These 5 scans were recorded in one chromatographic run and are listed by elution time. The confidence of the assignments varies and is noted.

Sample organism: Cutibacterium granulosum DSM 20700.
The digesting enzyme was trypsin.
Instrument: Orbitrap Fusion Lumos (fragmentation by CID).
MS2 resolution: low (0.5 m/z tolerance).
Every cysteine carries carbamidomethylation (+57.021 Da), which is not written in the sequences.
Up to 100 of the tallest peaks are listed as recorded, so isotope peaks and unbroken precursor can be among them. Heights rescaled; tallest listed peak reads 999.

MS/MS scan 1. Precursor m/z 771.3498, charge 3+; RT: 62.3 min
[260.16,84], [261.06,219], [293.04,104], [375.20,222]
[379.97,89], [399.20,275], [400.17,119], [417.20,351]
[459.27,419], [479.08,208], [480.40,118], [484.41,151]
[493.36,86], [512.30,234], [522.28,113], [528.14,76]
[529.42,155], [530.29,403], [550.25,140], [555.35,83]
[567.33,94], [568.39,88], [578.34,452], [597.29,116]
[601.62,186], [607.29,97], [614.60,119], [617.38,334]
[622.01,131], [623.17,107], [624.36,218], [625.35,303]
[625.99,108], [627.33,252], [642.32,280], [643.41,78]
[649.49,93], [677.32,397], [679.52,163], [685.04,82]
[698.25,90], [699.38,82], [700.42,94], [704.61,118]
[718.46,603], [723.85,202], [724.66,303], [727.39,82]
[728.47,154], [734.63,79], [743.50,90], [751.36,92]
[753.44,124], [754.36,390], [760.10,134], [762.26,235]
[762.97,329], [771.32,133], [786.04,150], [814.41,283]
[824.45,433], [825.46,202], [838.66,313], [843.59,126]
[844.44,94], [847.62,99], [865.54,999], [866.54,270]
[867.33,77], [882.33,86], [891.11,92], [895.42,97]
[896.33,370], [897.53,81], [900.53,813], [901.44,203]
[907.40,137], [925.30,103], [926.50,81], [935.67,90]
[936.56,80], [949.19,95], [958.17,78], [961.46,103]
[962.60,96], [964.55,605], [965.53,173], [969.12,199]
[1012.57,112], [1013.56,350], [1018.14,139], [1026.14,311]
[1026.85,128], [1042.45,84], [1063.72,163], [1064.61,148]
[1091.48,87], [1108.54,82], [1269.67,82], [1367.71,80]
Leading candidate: MENFNNDPFACVDHVGFAVK with an M+1 precursor, 0.55
Fragment matches: 865.54 is b_7; 896.33 is b_15^2; 838.66 is y_15^2; 1026.14 is y_18^2; 866.54 is b_7 isotope; 375.20 is b_3; 261.06 is b_2; 723.85 is y_13^2; 969.12 is y_17^2; 522.28 is b_4; 895.42 is y_16^2; 1091.48 is b_9-18

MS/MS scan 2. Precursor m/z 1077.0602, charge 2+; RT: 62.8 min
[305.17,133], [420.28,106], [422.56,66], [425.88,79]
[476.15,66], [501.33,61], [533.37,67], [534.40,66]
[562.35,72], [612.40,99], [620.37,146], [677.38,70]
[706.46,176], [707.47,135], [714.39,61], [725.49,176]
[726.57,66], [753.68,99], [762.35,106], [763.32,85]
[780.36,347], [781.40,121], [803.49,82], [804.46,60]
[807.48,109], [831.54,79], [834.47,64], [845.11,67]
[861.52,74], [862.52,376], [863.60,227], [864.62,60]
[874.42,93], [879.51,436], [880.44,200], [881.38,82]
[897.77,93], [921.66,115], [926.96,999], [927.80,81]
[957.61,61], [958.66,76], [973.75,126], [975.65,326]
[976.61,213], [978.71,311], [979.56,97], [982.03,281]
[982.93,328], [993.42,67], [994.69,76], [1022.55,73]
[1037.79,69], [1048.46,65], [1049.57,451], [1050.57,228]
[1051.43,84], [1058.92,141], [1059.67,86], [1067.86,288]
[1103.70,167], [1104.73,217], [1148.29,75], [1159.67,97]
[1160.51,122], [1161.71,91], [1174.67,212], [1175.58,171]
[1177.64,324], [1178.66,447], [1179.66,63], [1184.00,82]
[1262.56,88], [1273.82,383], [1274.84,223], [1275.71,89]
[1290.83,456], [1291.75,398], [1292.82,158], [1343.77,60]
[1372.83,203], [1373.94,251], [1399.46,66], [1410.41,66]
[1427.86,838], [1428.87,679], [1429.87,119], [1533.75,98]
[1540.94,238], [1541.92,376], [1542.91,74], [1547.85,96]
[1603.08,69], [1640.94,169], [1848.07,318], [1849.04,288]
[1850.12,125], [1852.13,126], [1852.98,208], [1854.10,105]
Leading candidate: TAQPDVLHLQAVVCSLDGTK with an M+1 precursor, 0.90; else TAQPDVLHLQ[Deamidated]AVVCSLDGTK, 0.10
Either deamidation, or the instrument picked a heavier isotope.
Fragment matches (best match): 926.96 is y_17^2; 1427.86 is y_13; 1428.87 is y_13 isotope; 1290.83 is y_12; 1049.57 is y_10; 879.51 is y_8; 1291.75 is y_12 isotope; 1273.82 is b_12; 862.52 is b_8; 780.36 is y_7; 975.65 is b_9; 1177.64 is y_11; 1848.07 is b_17; 978.71 is y_9; 1067.86 is p-18^2; 1849.04 is b_17 isotope; 1540.94 is y_14; 1050.57 is y_10 isotope; 863.60 is b_8 isotope; 1274.84 is b_12 isotope; 976.61 is b_9 isotope; 1174.67 is b_11; 1372.83 is b_13; 880.44 is y_8 isotope; 725.49 is b_7; 1175.58 is b_11 isotope; 1103.70 is b_10; 620.37 is y_6; 305.17 is y_3; 1852.13 is y_17; 781.40 is y_7 isotope; 420.28 is y_4; 612.40 is b_6; 1159.67 is y_11-18; 979.56 is y_9 isotope; 958.66 is b_9-17; 861.52 is y_8-18; 533.37 is y_5; 726.57 is b_7 isotope; 834.47 is a_8; 714.39 is y_13^2; 957.61 is b_9-18

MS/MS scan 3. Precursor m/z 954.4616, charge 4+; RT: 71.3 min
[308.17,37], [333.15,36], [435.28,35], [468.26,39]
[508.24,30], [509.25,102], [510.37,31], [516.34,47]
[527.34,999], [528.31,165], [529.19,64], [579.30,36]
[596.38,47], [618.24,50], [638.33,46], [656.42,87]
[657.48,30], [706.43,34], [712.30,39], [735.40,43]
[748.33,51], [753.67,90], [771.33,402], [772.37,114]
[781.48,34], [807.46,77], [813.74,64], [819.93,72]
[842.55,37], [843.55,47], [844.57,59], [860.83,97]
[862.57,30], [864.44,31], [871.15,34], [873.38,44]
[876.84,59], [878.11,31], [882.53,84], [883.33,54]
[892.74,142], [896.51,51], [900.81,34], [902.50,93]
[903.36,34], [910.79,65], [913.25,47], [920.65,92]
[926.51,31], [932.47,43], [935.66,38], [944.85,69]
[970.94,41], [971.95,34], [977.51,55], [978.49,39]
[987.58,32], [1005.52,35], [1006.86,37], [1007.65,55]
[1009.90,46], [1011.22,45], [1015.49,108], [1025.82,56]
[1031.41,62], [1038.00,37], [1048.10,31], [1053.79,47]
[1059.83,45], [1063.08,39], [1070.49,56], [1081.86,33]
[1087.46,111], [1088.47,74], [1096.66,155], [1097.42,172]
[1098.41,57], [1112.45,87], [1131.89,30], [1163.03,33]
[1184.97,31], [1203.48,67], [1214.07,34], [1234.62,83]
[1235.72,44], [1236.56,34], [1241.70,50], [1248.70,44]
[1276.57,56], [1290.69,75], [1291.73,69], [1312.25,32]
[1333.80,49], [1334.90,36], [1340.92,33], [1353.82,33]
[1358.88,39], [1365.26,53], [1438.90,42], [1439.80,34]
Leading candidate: TREGNDLIHEMDEAEVLKDTALVFGQMDEPPGTR with an M+1 precursor, 0.80; else TREGN[Deamidated]DLIHEMDEAEVLKDTALVFGQMDEPPGTR, 0.10
Either deamidation, or the instrument picked a heavier isotope.
Fragment matches (best match): 527.34 is y_5; 771.33 is y_7; 528.31 is y_5 isotope; 1096.66 is b_29^3; 772.37 is y_7 isotope; 1087.46 is y_10; 1015.49 is b_27^3; 509.25 is y_5-18; 860.83 is b_23^3; 902.50 is y_8; 920.65 is b_16^2; 656.42 is y_6; 882.53 is b_8-17; 1234.62 is y_11; 1290.69 is b_23^2; 1088.47 is y_10 isotope; 1070.49 is y_10-17; 638.33 is y_6-18; 1235.72 is y_11 isotope; 333.15 is y_3; 903.36 is y_8 isotope; 657.48 is y_6 isotope

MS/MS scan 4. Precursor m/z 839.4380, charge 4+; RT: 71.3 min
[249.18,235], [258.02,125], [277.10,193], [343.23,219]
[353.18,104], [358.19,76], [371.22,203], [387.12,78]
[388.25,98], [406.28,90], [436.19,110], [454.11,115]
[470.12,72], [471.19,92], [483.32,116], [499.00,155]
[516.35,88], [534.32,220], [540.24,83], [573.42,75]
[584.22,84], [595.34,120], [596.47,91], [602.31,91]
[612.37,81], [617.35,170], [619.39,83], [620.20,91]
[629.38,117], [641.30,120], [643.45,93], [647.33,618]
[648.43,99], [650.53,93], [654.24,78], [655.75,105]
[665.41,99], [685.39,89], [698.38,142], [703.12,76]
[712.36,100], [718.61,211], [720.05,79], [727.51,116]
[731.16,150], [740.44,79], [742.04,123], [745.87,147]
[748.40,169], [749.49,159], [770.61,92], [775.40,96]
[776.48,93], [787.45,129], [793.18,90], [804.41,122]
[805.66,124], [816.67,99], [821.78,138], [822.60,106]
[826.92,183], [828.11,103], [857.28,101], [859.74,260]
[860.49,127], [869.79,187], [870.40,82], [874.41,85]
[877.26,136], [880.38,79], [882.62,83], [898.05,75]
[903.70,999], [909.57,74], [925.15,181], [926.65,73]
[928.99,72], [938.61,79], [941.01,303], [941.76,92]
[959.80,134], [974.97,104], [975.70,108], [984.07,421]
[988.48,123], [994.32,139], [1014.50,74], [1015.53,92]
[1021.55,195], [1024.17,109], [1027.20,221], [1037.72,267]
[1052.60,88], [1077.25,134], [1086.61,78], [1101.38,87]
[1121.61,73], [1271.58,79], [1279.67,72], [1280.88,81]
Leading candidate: YLEQLTEDTTLVVMSGHPLGLFPSRPEAPR with an M+1 precursor, 0.99
Fragment matches: 647.33 is b_5; 941.01 is y_26^3; 859.74 is y_16^2; 249.18 is a_2; 534.32 is b_4; 343.23 is y_3; 277.10 is b_2; 925.15 is y_17^2; 748.40 is b_6; 629.38 is b_5-18; 1024.17 is y_19^2; 648.43 is b_5 isotope; 406.28 is b_3; 619.39 is a_5; 1271.58 is b_23^2; 573.42 is y_16^3; 909.57 is y_8; 1279.67 is a_11

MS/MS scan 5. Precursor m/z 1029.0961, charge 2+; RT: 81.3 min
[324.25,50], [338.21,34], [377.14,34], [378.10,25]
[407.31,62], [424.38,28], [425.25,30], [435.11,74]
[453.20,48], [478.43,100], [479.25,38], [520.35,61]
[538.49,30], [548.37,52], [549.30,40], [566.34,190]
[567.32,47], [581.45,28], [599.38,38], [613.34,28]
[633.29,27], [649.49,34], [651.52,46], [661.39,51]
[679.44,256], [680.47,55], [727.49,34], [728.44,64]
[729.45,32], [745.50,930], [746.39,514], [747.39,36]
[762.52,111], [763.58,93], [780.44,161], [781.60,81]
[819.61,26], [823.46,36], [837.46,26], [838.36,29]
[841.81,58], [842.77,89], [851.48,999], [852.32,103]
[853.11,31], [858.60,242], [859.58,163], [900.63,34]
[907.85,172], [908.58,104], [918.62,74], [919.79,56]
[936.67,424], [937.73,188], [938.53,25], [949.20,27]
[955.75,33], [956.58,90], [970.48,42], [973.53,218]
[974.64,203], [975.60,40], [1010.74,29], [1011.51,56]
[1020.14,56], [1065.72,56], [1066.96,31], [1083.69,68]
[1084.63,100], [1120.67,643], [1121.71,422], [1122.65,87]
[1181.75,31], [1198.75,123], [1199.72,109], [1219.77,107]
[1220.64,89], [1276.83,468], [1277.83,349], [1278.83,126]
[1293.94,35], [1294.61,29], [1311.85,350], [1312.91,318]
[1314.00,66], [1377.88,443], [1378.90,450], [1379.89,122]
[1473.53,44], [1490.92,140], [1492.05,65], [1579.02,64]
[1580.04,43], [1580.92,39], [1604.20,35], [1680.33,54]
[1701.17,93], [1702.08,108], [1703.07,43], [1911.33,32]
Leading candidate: EILPLLTGVFDLPGLTMVK with an M+1 precursor, 0.99
Fragment matches: 851.48 is y_16^2; 745.50 is y_7; 1120.67 is y_10; 746.39 is y_7 isotope; 1276.83 is y_12; 1378.90 is y_13 isotope; 1377.88 is y_13; 936.67 is b_9; 1121.71 is y_10 isotope; 1311.85 is b_12; 1277.83 is y_12 isotope; 1312.91 is b_12 isotope; 679.44 is b_6; 858.60 is y_8; 973.53 is y_9; 566.34 is b_5; 937.73 is b_9 isotope; 907.85 is y_17^2; 859.58 is y_8 isotope; 780.44 is b_7; 1490.92 is y_14; 1198.75 is b_11; 762.52 is b_7-18; 1199.72 is b_11 isotope; 1702.08 is y_16 isotope; 1219.77 is y_11; 478.43 is y_4; 1701.17 is y_16; 956.58 is y_9-17; 1220.64 is y_11 isotope; 781.60 is b_7 isotope; 918.62 is b_9-18; 1083.69 is b_10; 1492.05 is y_14 isotope; 728.44 is y_7-17; 1579.02 is b_15; 1065.72 is b_10-18; 680.47 is b_6 isotope; 548.37 is b_5-18; 453.20 is b_4; 567.32 is b_5 isotope; 651.52 is a_6; 1580.04 is b_15 isotope; 479.25 is y_4 isotope; 1293.94 is b_12-18; 377.14 is y_3; 727.49 is y_7-18; 338.21 is b_3-18; 729.45 is y_7-17 isotope; 538.49 is a_5; 425.25 is a_4; 819.61 is b_8-18; 837.46 is b_8